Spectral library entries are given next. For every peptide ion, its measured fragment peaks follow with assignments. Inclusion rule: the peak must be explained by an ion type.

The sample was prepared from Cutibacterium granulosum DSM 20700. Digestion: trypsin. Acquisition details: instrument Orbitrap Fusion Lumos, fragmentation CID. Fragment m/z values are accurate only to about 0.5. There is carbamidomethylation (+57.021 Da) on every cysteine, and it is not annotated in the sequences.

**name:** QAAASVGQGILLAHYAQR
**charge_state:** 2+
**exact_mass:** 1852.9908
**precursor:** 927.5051
# mass/charge	norm. int.	ion
325.3	104	b4-NH3
374.2	151	y3
429.2	114	b5
510.3	90	b6-H2O
537.3	314	y4
568.4	91	b7-NH3
674.4	913	y5
675.4	184	y5 M+1
713.5	92	b8
745.5	1000	y6
746.4	221	y6 M+1
753.5	258	b9-NH3
858.5	574	y7
859.5	203	y7 M+1
863.5	329	y17++
865.6	109	b10-H2O
866.5	200	b10-NH3
883.5	134	b10
918.3	800	parent-H2O++
971.7	611	y8
972.6	256	y8 M+1
978.7	121	b11-H2O
1091.7	147	b12-H2O
1109.8	125	b12
1141.7	414	y10
1142.6	267	y10 M+1
1180.7	124	b13
1269.8	96	y11
1300.9	122	b14-NH3
1317.8	138	b14
1326.9	702	y12
1327.8	492	y12 M+1
1463.8	102	b15-NH3
$$$$
Estimated confidence: almost certain, 99%

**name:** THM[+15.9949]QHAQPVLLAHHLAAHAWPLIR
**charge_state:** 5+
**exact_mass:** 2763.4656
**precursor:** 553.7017
# mass/charge	norm. int.	ion
159.0	59	W immonium
239.1	77	b2
401.4	56	y3
425.9	231	b7++
498.4	1000	y4
499.3	360	y4 M+1
684.4	138	y5
711.5	61	y12++
722.3	56	b6
755.4	128	y6
$$$$
Estimated confidence: almost certain, 99%

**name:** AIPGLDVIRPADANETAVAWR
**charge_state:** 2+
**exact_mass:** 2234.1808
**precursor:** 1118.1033
# mass/charge	norm. int.	ion
666.4	41	b7
703.4	163	y6
704.4	93	y6 M+1
751.6	58	a8
761.4	33	b8-H2O
835.2	317	y15++
935.6	94	b9
1017.6	1000	y9
1018.6	581	y9 M+1
1103.7	30	b11
1132.6	41	y10
1186.6	26	y11-NH3
1218.8	829	b12
1219.7	552	b12 M+1
1283.7	27	y12-NH3
1300.7	219	y12
1301.7	186	y12 M+1
1385.9	126	b14-H2O
1456.9	159	y13
1532.9	79	b15
1533.9	71	b15 M+1
$$$$
Estimated confidence: almost certain, 99%

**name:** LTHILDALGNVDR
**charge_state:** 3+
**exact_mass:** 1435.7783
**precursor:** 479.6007
# mass/charge	norm. int.	ion
157.1	39	y1-H2O
290.1	177	y2
337.2	37	y6++
389.2	170	y3
390.3	36	y3 M+1
439.3	316	b8++
465.4	36	b4
467.9	95	b9++
503.3	296	y4
504.3	51	y4 M+1
524.9	70	b10++
543.3	155	y10++ or y5-NH3
560.3	1000	y5
561.3	151	y5 M+1
574.4	50	b11++
632.1	23	b12++
673.3	65	y6
693.4	54	b6
694.3	28	b6 M+1
764.5	247	b7
765.4	94	b7 M+1
877.5	70	b8
878.5	31	b8 M+1
934.5	18	b9
$$$$
Estimated confidence: almost certain, 99%

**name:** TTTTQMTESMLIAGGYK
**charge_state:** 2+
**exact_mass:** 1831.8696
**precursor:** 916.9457
# mass/charge	norm. int.	ion
387.2	107	b4-H2O
424.3	372	y4
495.3	912	y5
496.3	155	y5 M+1
515.3	132	b5-H2O
533.3	189	b5
608.4	548	y6
609.4	277	y6 M+1
646.3	201	b6-H2O
664.4	209	b6
721.4	471	y7
722.4	135	y7 M+1
765.5	182	b7 or y14++
816.0	178	y15++
852.5	470	y8
853.5	109	y8 M+1
876.5	209	b8-H2O
894.5	196	b8
907.9	438	parent-H2O++
939.6	775	y9
940.6	145	y9 M+1
1068.6	427	y10
1069.5	136	y10 M+1
1112.4	154	b10
1169.7	1000	y11
1170.7	326	y11 M+1
1207.7	199	b11-H2O
1225.6	120	b11
1300.8	745	y12
1301.7	266	y12 M+1
1320.8	278	b12-H2O
1338.7	331	b12
1409.7	146	b13
1428.8	276	y13
1429.9	118	y13 M+1
$$$$
Estimated confidence: almost certain, 99%